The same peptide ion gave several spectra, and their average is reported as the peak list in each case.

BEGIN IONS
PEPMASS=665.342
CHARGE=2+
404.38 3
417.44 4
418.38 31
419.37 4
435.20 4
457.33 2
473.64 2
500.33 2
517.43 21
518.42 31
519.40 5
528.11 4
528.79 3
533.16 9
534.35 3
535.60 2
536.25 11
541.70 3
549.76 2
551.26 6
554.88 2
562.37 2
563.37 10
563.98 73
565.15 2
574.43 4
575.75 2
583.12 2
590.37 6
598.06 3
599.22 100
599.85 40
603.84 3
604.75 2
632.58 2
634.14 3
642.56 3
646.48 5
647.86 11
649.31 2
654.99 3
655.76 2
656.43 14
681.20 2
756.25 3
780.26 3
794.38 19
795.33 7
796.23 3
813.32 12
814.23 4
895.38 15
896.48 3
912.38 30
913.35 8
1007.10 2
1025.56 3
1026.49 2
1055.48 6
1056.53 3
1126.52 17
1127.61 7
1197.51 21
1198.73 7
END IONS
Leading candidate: [iTRAQ8plex]-IVGGYTC[Carbamidomethyl]AAN
Estimated confidence: almost certain, 99%
Molecular formula: C50[13C]7H92N15[15N]O18S; Share of listed intensity explained: 38%
Peak assignments: 418.38 b1 | 912.38 y9 | 1197.51 b9 | 517.43 b2 | 794.38 b5 | 1126.52 b8 | 895.38 b6 or y9-NH3 | 656.43 prec-H2O^2+ | 813.32 y8 | 536.25 y5 | 913.35 y9 isotope | 1127.61 b8 isotope | 1055.48 b7 | 435.20 y4 | 814.23 y8 isotope | 419.37 b1 isotope | 574.43 b3 | 1056.53 b7 isotope | 756.25 y7 | 681.20 y6-H2O

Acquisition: Biological source: Arabidopsis thaliana. Precursor fragmentation: CID. Fragment masses are of low resolution, good to about 0.5 m/z.